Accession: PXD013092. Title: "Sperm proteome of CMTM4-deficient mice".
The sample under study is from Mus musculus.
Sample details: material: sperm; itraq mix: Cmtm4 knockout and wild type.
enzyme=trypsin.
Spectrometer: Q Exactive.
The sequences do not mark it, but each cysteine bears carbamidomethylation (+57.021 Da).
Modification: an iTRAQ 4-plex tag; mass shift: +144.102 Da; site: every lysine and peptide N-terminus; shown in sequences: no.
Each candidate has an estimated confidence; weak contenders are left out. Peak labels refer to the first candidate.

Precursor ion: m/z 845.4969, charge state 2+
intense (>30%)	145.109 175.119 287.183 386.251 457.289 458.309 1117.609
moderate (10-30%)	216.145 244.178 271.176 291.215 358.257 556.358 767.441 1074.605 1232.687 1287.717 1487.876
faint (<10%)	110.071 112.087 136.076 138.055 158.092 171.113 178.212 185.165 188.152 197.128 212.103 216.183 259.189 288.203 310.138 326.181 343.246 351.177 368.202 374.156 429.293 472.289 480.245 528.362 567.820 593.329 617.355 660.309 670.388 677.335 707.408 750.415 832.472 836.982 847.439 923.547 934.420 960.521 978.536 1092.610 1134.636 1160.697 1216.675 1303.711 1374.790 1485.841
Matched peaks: 457.289 = b4, 175.119 = y1, 458.309 = y4, 386.251 = b3, 1117.609 = y10-NH3, 287.183 = b2, 145.109 = intact tag, 1232.687 = b11, 358.257 = a3, 556.358 = b5, 216.145 = b1, 1287.717 = y12-NH3, 271.176 = y2-NH3, 310.138 = int(PPD), 677.335 = int(PNRPPD), 158.092 = y1-NH3, 259.189 = a2, 1216.675 = y11-NH3, 368.202 = int(PNR), 750.415 = b7-NH3, 1134.636 = y10, 188.152 = a1, 429.293 = a4, 567.820 = y10++, 617.355 = y11++, 528.362 = a5, 171.113 = int(AV), 923.547 = b8, 836.982 = parent-NH3++, 593.329 = int(PPDAVL), 288.203 = y2, 480.245 = int(PPDAV), 670.388 = y6, 212.103 = int(PN), 1303.711 = b12, 197.128 = int(VP), 112.087 = imm. R-NH3
Ranking:
  AAVAVPNRPPDAVLR - 99%
Modified residues: only the fixed ones
Chemical formula: C72[13C]3H128N23[15N]O20
Precursor mass error: -0.9 ppm
Intensity explained: 76%
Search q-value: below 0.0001
Protein: Peroxisomal multifunctional enzyme type 2 (Hsd17b4, P51660)
Location: 479-493
Species: Mus musculus
Measured neutral mass: 1688.979 Da
Order not fixed by the main ion series: P6-R8, P10-D11